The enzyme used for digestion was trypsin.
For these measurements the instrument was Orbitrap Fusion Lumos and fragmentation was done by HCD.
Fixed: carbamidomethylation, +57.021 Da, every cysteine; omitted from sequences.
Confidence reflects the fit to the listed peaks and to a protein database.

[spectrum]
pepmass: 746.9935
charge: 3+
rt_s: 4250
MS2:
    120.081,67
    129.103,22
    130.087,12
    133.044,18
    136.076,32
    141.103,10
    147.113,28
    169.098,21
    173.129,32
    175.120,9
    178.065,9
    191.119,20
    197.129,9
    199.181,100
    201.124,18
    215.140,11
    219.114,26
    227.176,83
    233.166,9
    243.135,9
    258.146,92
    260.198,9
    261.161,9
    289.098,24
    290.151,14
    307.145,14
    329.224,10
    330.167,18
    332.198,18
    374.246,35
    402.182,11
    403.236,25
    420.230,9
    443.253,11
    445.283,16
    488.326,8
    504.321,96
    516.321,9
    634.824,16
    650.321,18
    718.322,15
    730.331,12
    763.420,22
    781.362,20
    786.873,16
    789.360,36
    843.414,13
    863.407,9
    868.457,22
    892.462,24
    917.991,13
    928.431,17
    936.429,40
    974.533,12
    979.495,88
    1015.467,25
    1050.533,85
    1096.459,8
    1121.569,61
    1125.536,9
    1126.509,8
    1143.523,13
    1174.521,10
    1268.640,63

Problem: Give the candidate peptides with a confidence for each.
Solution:
* SDREVMAFCQSFMTELCK, 0.99

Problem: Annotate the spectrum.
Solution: 120.081 imm. F | 129.103 y1-H2O | 130.087 y1-NH3 | 133.044 imm. C(cam) | 147.113 y1 | 307.145 y2 | 420.230 y3 | 650.321 y5 | 718.322 b6 | 781.362 y6 | 789.360 b7 | 928.431 y7 | 936.429 b8 | 1015.467 y8 | 1096.459 b9 | 1143.523 y9
Probable co-eluting peptide: ILFAASECVPFIK, 2+, precursor 747.90. Ions: 227.176 b2 | 260.198 y2 | 374.246 b3 | 445.283 b4 | 504.321 y4 | 516.321 b5 | 763.420 y6 | 892.462 y7 | 979.495 y8 | 1050.533 y9 | 1121.569 y10 | 1268.640 y11